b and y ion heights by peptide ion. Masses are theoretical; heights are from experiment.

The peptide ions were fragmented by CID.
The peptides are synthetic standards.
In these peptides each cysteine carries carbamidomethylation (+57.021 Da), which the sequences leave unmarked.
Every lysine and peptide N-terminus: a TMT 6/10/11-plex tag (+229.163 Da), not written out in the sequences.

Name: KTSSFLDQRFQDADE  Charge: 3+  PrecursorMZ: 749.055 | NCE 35
294.218, 10 [b1^2+]
344.742, 10 [b2^2+]
388.258, 31 [b3^2+]
431.774, 52 [b4^2+]
505.308, 115 [b5^2+]
562.236, 104 [y9^2+]
577.210, 10 [y5]
587.428, 21 [b1]
619.363, 1000 [b7^2+]
683.393, 62 [b8^2+]
692.312, 21 [y11^2+]
761.443, 21 [b9^2+]
779.344, 10 [y13^2+]
834.977, 31 [b10^2+]
862.540, 42 [b4]
880.380, 21 [y7]
899.007, 73 [b11^2+]
956.520, 83 [b12^2+]
992.039, 115 [b13^2+]
1008.438, 313 [y8]
1009.608, 146 [b5]
1049.552, 73 [b14^2+]
1123.465, 31 [y9]
1236.549, 21 [y10]
1237.719, 42 [b7]

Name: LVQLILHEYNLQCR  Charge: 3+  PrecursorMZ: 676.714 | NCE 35
335.150, 70 [y2]
343.254, 50 [b1]
345.671, 30 [y5^2+]
427.203, 10 [y6^2+]
442.323, 80 [b2]
463.208, 180 [y3]
491.724, 50 [y7^2+]
523.850, 650 [b7^2+]
560.254, 920 [y8^2+]
570.381, 310 [b3]
576.292, 140 [y4]
588.371, 980 [b8^2+]
616.796, 280 [y9^2+]
669.903, 90 [b9^2+]
683.465, 490 [b4]
690.335, 280 [y5]
726.924, 350 [b10^2+]
783.466, 220 [b11^2+]
796.549, 780 [b5]
843.443, 90 [y13^2+]
847.496, 170 [b12^2+]
853.398, 1000 [y6]
909.633, 980 [b6]
982.441, 870 [y7]
1119.500, 430 [y8]
1232.584, 140 [y9]

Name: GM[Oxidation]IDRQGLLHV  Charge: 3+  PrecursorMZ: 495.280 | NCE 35
255.145, 60 [y2]
368.229, 10 [y3]
409.723, 20 [b5^2+]
411.751, 70 [y7^2+]
473.753, 1000 [b6^2+]
502.263, 10 [b7^2+]
558.805, 110 [b8^2+]
615.347, 690 [b9^2+]
662.338, 30 [b4]
683.877, 120 [b10^2+]

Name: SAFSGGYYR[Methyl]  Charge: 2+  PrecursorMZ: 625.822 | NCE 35
189.135, 110 [y1]
317.202, 240 [b1]
352.198, 30 [y2]
388.239, 220 [b2]
515.261, 20 [y3]
535.308, 300 [b3]
572.283, 70 [y4]
629.304, 110 [y5]
679.361, 90 [b5]
716.336, 360 [y6]
736.383, 490 [b6]
863.405, 430 [y7]
899.446, 1000 [b7]
934.442, 450 [y8]
1062.509, 680 [b8]

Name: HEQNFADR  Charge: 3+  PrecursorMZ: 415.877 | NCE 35
175.119, 350 [y1]
184.118, 50 [b1^2+]
248.639, 290 [b2^2+]
254.629, 40 [y4^2+]
290.146, 340 [y2]
311.651, 10 [y5^2+]
312.669, 830 [b3^2+]
361.183, 1000 [y3]
367.229, 750 [b1]
369.690, 920 [b4^2+]
375.680, 70 [y6^2+]
440.201, 40 [y7^2+]
443.224, 440 [b5^2+]
478.743, 110 [b6^2+]
496.272, 510 [b2]
508.251, 550 [y4]
536.256, 430 [b7^2+]
622.294, 640 [y5]
624.330, 120 [b3]
738.373, 70 [b4]
750.353, 40 [y6]

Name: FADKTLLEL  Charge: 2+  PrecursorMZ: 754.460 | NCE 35
377.239, 40 [b1]
448.276, 30 [b2]
460.784, 30 [b4^2+]
511.308, 120 [b5^2+]
563.303, 360 [b3]
567.850, 340 [b6^2+]
624.392, 470 [b7^2+]
688.913, 1000 [b8^2+]
920.561, 10 [b4]
945.618, 280 [y6]
1021.608, 10 [b5]
1060.645, 30 [y7]
1131.682, 60 [y8]
1134.692, 20 [b6]
1247.776, 10 [b7]

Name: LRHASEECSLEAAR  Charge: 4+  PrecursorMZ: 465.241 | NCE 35
175.119, 60 [y1]
223.622, 10 [y4^2+]
246.156, 60 [y2]
280.164, 50 [y5^2+]
308.514, 20 [b6^3+]
317.193, 380 [y3]
323.680, 10 [y6^2+]
351.528, 80 [b7^3+]
397.745, 210 [b5^2+]
403.695, 220 [y7^2+]
404.871, 310 [b8^3+]
433.882, 390 [b9^3+]
446.236, 1000 [y4]
453.870, 50 [y12^3+]
471.577, 250 [b10^3+]
499.355, 20 [b2]
505.904, 40 [y13^3+]
514.591, 890 [b11^3+]
526.788, 90 [b7^2+]
532.737, 10 [y9^2+]
538.270, 130 [b12^3+]
559.320, 150 [y5]
561.949, 30 [b13^3+]
576.253, 10 [y10^2+]
606.803, 120 [b8^2+]
636.414, 20 [b3]
646.352, 60 [y6]
650.319, 590 [b9^2+]
707.451, 220 [b4]
771.383, 40 [b11^2+]

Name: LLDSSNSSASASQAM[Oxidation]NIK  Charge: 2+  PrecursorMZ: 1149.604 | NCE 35
376.276, 250 [y1]
456.338, 125 [b2]
571.365, 1000 [b3]
603.403, 125 [y3]
821.475, 125 [y5]
859.472, 250 [b6]
946.504, 250 [b7]
1033.536, 250 [b8]
1036.566, 250 [y7]
1104.573, 250 [b9]
1107.603, 125 [y8]
1191.605, 250 [b10]
1194.635, 250 [y9]
1262.643, 250 [b11]
1265.672, 125 [y10]
1349.675, 125 [b12]
1352.704, 125 [y11]
1439.736, 125 [y12]
1477.733, 250 [b13]
1548.770, 125 [b14]
1727.843, 500 [y15]
1922.933, 125 [b17]

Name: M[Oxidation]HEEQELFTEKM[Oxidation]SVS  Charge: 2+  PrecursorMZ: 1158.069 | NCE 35
377.206, 60 [b1]
514.265, 60 [b2]
643.307, 140 [b3]
643.847, 20 [y9^2+]
645.305, 10 [b8^2+]
708.368, 120 [y10^2+]
772.350, 130 [b4]
796.444, 220 [y5]
836.919, 80 [y12^2+]
900.408, 110 [b5]
901.440, 50 [y13^2+]
925.486, 160 [y6]
938.979, 240 [b11^2+]
969.969, 140 [y14^2+]
1012.497, 130 [b12^2+]
1026.534, 280 [y7]
1029.451, 270 [b6]
1056.013, 240 [b13^2+]
1105.547, 1000 [b14^2+]
1142.535, 170 [b7]
1173.602, 160 [y8]
1286.686, 250 [y9]
1289.603, 260 [b8]
1390.651, 60 [b9]
1415.729, 120 [y10]
1519.694, 220 [b10]
1543.787, 220 [y11]
1672.830, 170 [y12]
1801.873, 90 [y13]
1876.952, 20 [b11]
1938.932, 120 [y14]

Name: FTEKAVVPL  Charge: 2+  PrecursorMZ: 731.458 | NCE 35
229.155, 20 [y2]
377.239, 10 [b1]
518.316, 40 [b5^2+]
543.342, 50 [y8^2+]
567.850, 330 [b6^2+]
607.329, 10 [b3]
617.384, 1000 [b7^2+]
665.910, 20 [b8^2+]
1134.692, 20 [b6]
1233.761, 60 [b7]

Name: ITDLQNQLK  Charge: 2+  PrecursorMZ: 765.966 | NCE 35
343.254, 160 [b1]
376.276, 290 [y1]
444.302, 100 [b2]
489.360, 180 [y2]
559.329, 1000 [b3]
617.418, 80 [y3]
672.413, 170 [b4]
731.461, 220 [y4]
800.472, 160 [b5]
859.520, 170 [y5]
914.514, 100 [b6]
972.604, 940 [y6]
1042.573, 210 [b7]
1087.631, 180 [y7]
1155.657, 220 [b8]
1188.679, 440 [y8]

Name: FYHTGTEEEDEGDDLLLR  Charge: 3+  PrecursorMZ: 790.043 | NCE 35
288.203, 108 [y2]
339.184, 27 [b3^2+]
377.239, 81 [b1]
389.708, 108 [b4^2+]
401.287, 108 [y3]
418.219, 108 [b5^2+]
468.742, 81 [b6^2+]
514.371, 297 [y4]
533.264, 324 [b7^2+]
540.302, 270 [b2]
597.785, 514 [b8^2+]
629.398, 270 [y5]
662.306, 567 [b9^2+]
677.361, 541 [b3]
719.820, 1000 [b10^2+]
744.425, 108 [y6]
767.349, 216 [y13^2+]
778.409, 784 [b4]
795.860, 27 [y14^2+]
801.446, 514 [y7]
812.852, 162 [b12^2+]
835.430, 81 [b5]
846.384, 162 [y15^2+]
870.365, 216 [b13^2+]
927.879, 406 [b14^2+]
930.489, 432 [y8]
936.478, 27 [b6]
984.421, 135 [b15^2+]
1040.963, 243 [b16^2+]
1045.516, 459 [y9]
1065.520, 27 [b7]
1097.505, 162 [b17^2+]
1174.559, 351 [y10]
1194.563, 27 [b8]
1303.601, 243 [y11]
1432.644, 54 [y12]